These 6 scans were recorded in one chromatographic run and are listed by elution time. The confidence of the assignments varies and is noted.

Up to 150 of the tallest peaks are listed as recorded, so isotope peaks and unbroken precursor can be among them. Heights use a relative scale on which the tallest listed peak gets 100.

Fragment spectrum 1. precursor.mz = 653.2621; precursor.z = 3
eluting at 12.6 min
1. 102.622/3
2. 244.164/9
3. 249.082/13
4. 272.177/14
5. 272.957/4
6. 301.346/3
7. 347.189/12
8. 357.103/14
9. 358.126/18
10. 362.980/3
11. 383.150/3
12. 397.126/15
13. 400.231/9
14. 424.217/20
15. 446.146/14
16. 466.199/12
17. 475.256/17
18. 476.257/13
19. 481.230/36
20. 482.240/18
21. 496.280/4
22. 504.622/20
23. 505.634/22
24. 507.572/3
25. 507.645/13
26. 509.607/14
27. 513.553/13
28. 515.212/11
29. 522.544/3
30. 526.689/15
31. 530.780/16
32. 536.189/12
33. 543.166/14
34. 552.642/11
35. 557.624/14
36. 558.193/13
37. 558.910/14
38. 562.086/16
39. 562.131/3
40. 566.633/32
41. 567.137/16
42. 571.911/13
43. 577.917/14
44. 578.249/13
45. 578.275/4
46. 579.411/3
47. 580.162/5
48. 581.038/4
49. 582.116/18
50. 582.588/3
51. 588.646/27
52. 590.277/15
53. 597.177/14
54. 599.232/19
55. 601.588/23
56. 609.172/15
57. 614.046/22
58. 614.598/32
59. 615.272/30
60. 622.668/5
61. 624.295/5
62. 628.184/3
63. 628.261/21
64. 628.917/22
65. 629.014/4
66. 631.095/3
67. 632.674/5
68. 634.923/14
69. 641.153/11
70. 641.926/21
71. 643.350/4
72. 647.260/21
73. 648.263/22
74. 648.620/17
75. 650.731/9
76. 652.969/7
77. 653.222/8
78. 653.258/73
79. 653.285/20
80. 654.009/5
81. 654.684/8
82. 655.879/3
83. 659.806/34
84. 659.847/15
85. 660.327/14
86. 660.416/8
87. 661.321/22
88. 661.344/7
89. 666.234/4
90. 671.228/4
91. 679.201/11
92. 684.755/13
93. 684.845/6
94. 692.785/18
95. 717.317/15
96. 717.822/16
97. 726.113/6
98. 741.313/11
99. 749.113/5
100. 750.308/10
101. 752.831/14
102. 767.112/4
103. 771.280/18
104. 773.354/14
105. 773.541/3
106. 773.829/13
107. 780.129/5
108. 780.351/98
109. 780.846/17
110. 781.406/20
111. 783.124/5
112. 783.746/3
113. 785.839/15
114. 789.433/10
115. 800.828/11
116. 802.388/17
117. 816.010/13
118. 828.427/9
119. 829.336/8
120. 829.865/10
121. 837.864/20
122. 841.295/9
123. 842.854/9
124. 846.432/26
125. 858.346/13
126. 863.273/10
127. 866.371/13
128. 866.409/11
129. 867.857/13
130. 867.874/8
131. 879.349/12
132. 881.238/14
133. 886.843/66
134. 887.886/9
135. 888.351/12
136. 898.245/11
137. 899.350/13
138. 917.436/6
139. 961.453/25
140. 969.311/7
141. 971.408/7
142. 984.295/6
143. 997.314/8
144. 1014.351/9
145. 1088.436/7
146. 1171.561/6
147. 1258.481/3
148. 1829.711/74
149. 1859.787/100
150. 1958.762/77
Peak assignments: 347.189 y3 +EAK, 475.256 y5 +GA, 590.277 y6 +D, 661.321 y7 +A, 846.432 y9 +GK, 961.453 y10 +D, 481.230 y10²⁺, 659.806 y13²⁺ +EEV, 717.317 y14²⁺ +D, 800.828 y15²⁺ +S(ph), 829.336 y16²⁺ +G, 886.843 y17²⁺ +D, 1829.711 y18 +G, 898.245 b9, 997.314 b10 +V, 684.755 b14²⁺, 828.427 y9-H2O, 1171.561 y12-H2O, 780.351 y16-H3PO4²⁺, 837.864 y17-H3PO4²⁺, 866.371 y18-H3PO4²⁺, 671.228 b8-H3PO4, 899.350 b10-H3PO4, 1014.351 b11-H3PO4, 647.260 p-H2O³⁺, 653.258 p³⁺, 717.822 y14²⁺+i, 780.846 y16-H3PO4²⁺+i
Peptide candidates:
1) GAGDGS(ph)DEEVDGKADGAEAK 90%
Modifications: phosphorylation on S6 | Monoisotopic mass: 1956.7586 Da | Bonds covered: 13 of 19 | Order not shown by the fragments: G1-A2, G12-K13, G16-A17, E18-K20

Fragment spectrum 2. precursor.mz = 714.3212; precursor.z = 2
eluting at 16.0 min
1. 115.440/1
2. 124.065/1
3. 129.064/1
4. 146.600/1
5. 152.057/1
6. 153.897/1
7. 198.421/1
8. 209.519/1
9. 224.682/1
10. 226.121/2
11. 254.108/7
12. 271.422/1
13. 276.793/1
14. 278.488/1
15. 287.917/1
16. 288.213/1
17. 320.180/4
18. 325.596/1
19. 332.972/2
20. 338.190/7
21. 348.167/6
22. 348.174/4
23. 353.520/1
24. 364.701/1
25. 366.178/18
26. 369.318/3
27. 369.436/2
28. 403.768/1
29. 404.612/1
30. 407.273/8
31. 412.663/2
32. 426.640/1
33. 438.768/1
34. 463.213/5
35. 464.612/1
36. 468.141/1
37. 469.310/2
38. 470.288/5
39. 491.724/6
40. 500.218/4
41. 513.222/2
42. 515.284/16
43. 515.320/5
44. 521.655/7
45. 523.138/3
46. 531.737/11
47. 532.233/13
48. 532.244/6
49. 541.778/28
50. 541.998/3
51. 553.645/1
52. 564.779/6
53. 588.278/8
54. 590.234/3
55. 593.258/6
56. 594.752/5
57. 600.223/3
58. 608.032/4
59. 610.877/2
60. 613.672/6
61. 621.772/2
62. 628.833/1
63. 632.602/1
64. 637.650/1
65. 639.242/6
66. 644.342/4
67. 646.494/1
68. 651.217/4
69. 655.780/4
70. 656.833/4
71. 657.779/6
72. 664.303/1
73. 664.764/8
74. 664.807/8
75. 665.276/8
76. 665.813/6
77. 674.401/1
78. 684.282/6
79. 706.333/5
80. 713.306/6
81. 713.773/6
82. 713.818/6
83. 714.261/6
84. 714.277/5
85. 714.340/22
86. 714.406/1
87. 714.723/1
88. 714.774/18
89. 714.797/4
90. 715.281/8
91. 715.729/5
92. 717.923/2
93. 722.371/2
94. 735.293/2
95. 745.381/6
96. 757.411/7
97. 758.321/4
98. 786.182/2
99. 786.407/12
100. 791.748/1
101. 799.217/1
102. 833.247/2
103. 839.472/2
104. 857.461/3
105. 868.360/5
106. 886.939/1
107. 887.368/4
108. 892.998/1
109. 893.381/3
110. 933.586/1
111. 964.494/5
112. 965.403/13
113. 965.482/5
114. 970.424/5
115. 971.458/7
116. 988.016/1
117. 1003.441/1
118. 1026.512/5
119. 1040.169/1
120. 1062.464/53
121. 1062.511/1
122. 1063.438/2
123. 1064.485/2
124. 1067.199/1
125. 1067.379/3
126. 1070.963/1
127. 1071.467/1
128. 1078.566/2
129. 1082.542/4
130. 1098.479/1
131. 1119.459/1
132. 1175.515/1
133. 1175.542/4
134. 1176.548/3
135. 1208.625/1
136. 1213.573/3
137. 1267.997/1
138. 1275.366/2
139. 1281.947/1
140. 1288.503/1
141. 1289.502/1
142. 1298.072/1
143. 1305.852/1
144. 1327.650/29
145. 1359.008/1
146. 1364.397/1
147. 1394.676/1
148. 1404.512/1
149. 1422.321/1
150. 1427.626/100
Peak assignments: 868.360 y8, 965.403 y9 +P, 1062.464 y10 +P, 531.737 y10²⁺, 1175.542 y11 +L, 588.278 y11²⁺, 366.178 b3 +DHL, 964.494 y10-H3PO4, 348.167 b3-H2O, 971.458 b10-H3PO4, 532.244 y10²⁺+i, 1176.548 y11+i
Peptide candidates:
1) DHLPPPSSAS(ph)PSR 55%
2) DHLPPPSS(ph)ASPSR 20%
3) DHLPPPSSASPS(ph)R 15%
4) DHLPPPS(ph)SASPSR 5%
Same sequence; the site is what is uncertain.

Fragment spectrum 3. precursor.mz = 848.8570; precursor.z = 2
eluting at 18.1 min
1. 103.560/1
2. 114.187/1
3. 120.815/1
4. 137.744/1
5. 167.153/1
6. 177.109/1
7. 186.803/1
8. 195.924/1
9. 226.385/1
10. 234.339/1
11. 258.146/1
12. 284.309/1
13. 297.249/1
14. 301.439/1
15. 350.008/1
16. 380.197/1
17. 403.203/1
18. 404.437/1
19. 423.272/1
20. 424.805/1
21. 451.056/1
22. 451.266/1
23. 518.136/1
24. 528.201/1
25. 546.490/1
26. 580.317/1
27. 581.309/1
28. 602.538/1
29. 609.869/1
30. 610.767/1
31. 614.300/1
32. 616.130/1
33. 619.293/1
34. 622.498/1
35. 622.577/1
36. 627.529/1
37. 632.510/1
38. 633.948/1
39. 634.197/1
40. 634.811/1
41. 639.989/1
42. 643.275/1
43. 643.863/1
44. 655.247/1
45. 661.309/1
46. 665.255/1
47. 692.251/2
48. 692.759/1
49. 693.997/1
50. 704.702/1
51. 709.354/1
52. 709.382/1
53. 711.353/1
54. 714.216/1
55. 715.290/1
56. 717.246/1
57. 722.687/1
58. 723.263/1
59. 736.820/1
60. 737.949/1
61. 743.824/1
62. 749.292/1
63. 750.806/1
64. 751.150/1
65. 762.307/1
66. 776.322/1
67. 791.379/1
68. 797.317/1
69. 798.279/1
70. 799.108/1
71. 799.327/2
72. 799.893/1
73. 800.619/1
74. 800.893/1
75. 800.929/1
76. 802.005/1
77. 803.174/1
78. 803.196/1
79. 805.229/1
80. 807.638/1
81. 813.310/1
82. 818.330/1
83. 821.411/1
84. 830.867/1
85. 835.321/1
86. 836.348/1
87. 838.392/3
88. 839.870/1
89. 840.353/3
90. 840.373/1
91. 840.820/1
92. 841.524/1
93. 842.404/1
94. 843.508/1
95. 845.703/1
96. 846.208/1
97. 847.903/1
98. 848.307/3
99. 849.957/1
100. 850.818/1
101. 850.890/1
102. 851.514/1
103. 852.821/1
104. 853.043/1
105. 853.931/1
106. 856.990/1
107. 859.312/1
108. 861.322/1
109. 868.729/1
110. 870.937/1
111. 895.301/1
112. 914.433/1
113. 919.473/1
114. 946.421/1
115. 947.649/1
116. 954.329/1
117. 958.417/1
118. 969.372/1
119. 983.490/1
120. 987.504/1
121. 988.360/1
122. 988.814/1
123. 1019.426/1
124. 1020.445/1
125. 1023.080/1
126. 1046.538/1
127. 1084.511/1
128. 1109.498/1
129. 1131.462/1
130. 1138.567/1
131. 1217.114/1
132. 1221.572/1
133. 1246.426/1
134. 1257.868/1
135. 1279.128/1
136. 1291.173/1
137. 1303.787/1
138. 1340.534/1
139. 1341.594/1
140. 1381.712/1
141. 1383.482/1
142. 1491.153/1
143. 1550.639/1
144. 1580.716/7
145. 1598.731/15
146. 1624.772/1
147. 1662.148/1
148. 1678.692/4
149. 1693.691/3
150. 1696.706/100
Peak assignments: 859.312 y8, 988.360 y9 +E, 1246.426 y11 +EE, 1383.482 y12 +H, 692.251 y12²⁺, 451.266 b4, 580.317 b5 +E, 709.354 b6 +E, 838.392 b7 +E, 258.146 y2-NH3, 1019.426 y10-H3PO4, 643.275 y12-H3PO4²⁺, 423.272 a4, 840.353 p-NH3²⁺, 1696.706 p
Peptide candidates:
1) LSLHEEEGS(ph)SGSEQK 20%
2) LSLHEEEGSSGS(ph)EQK 20%
3) LSLHEEEGSS(ph)GSEQK 20%
Same sequence; the site is what is uncertain.

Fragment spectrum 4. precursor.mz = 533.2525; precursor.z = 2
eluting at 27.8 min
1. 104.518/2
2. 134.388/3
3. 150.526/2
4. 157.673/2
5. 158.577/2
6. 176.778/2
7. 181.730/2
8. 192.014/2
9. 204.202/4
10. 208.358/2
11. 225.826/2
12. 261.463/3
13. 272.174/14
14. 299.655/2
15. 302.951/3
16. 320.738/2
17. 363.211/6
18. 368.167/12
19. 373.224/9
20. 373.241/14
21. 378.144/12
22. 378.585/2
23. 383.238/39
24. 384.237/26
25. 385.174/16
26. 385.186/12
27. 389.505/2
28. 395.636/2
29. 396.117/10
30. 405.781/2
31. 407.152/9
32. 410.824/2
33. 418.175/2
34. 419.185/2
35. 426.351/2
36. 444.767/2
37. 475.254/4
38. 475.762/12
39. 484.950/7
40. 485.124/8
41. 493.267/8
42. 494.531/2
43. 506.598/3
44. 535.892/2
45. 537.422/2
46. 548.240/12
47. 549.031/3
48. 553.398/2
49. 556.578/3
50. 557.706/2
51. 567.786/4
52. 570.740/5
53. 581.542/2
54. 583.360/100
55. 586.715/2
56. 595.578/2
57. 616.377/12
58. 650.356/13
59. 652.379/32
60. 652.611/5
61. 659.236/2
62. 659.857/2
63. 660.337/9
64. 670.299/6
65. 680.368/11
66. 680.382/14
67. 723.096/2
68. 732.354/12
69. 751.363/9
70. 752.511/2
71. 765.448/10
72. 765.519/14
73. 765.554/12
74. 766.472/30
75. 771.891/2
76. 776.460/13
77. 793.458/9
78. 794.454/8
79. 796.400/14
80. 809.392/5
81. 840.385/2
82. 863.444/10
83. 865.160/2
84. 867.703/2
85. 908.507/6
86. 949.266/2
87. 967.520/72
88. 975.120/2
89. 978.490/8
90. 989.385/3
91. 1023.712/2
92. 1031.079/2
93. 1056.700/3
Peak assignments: 272.174 y2 +PR, 373.224 y3 +T, 583.360 y5 +PL, 863.444 y7 +IS(ph), 652.379 y6-H3PO4, 732.354 y6-H2O, 765.448 y7-H3PO4, 383.238 y7-H3PO4²⁺, 385.174 b4-H3PO4, 378.144 int IS(ph)P, 396.117 int DIS(ph)
Peptide candidates:
1) SDIS(ph)PLTPR 95%
Modifications: phosphorylation on S4 | Monoisotopic mass: 1064.4903 Da | Bonds covered: 4 of 8 | Order not shown by the fragments: S1-D2, I3-S4, P5-L6, P8-R9

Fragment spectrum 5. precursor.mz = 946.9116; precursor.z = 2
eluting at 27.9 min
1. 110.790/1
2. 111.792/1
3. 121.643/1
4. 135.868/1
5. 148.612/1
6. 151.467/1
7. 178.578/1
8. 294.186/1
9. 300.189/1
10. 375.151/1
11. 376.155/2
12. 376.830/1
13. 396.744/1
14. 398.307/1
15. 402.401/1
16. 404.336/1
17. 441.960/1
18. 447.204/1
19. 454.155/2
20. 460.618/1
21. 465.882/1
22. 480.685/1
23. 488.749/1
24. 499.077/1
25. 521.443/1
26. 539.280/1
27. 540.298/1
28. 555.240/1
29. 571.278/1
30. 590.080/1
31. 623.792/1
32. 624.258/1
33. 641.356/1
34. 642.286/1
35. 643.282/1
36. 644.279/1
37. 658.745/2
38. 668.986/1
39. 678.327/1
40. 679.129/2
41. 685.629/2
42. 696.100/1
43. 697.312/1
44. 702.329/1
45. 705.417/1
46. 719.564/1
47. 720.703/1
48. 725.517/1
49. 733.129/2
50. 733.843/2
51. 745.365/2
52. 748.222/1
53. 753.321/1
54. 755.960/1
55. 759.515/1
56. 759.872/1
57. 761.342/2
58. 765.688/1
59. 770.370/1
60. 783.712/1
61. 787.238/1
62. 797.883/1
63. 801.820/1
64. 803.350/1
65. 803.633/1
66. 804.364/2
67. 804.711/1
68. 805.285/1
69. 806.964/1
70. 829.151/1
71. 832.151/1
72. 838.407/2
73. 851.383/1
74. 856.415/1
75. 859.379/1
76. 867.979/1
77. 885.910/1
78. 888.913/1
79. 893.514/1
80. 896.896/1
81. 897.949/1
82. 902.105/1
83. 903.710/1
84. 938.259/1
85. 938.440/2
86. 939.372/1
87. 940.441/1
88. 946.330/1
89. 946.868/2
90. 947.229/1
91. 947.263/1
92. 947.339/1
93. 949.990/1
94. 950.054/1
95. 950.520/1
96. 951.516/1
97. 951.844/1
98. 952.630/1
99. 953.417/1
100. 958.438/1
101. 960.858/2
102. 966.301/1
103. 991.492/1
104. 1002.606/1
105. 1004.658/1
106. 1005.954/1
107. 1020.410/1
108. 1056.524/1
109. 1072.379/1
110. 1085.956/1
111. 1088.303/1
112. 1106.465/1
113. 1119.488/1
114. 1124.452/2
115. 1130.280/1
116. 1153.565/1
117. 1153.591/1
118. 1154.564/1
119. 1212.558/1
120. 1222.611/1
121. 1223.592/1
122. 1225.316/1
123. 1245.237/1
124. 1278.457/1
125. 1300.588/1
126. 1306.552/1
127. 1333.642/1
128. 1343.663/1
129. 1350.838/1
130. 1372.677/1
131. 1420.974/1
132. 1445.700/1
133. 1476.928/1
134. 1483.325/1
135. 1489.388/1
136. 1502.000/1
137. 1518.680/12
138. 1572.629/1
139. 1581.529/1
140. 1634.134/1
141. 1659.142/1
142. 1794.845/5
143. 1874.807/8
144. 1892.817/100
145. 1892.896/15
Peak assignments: 294.186 y2 +FK, 539.280 y5 +GST, 856.415 y8 +SET, 1056.524 y10 +VT, 1153.565 y11 +P, 1518.680 y14 +PTS(ph), 803.350 y15²⁺ +S, 375.151 b4, 1124.452 b11, 940.441 y9-NH3, 1222.611 y12-H3PO4, 859.379 y16-NH3²⁺, 555.240 b6-H2O, 838.407 b9-H3PO4, 1892.817 p
Peptide candidates:
1) SAESPTS(ph)PVTSETGSTFK 65%
2) SAESPT(ph)SPVTSETGSTFK 15%
Same sequence; the site is what is uncertain.

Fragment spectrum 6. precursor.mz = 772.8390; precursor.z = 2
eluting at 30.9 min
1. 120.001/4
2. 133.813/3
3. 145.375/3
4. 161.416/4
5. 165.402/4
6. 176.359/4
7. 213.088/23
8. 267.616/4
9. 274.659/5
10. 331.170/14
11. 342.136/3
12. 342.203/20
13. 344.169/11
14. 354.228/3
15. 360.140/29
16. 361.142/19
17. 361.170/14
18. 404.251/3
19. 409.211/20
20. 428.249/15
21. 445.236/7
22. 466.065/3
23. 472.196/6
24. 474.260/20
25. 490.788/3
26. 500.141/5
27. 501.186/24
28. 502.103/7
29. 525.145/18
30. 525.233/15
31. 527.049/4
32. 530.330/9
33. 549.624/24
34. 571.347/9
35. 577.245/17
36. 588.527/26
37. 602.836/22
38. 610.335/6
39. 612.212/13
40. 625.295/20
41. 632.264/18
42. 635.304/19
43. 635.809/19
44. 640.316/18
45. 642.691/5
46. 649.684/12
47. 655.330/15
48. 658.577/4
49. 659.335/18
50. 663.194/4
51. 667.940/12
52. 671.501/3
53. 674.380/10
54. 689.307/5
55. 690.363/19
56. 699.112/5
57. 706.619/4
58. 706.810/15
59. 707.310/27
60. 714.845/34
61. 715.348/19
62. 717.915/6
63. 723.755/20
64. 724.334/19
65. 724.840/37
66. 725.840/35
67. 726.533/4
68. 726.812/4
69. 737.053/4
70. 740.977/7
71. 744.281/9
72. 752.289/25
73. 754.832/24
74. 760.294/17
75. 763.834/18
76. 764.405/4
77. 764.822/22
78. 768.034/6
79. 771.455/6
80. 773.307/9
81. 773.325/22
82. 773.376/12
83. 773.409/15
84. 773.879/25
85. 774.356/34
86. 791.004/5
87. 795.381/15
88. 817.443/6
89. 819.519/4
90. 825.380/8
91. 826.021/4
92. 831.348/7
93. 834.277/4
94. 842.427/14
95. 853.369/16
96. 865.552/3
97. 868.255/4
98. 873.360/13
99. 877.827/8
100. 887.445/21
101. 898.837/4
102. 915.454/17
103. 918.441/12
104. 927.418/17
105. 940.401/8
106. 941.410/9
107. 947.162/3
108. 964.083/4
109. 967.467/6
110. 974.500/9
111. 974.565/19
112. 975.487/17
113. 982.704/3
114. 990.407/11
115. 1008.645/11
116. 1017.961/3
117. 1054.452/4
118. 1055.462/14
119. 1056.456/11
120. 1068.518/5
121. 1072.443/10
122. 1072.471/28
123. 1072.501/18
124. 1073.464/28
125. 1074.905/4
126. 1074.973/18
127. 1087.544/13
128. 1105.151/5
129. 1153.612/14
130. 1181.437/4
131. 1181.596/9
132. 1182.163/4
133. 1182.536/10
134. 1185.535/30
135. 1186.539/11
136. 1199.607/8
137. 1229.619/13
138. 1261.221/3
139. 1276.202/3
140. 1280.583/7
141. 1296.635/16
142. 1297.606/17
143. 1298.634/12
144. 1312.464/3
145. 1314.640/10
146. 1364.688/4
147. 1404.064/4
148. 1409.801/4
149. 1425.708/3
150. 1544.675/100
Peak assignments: 361.170 y3 +LDN, 1072.443 y9, 1185.535 y10 +I, 360.140 b3 +ETE, 706.810 b12²⁺, 887.445 y8-H3PO4, 213.088 b2-H2O, 655.330 b6-H2O, 1199.607 b11-H3PO4, 1314.640 b12-H3PO4, 763.834 p-H2O²⁺, 1544.675 p, 1186.539 y10+i
Peptide candidates:
1) ETEISLKDS(ph)TLDN 70%
2) ETEISLKDST(ph)LDN 15%
3) ETEIS(ph)LKDSTLDN 10%
Same sequence; the site is what is uncertain.

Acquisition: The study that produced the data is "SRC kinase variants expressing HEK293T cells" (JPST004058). Sample organism: Homo sapiens. Experimental condition: strain: HEK293T; material: cell lysate; extract: TiO2 phosphopeptide enrichment; genotype: GFP only (control). Digestion: trypsin.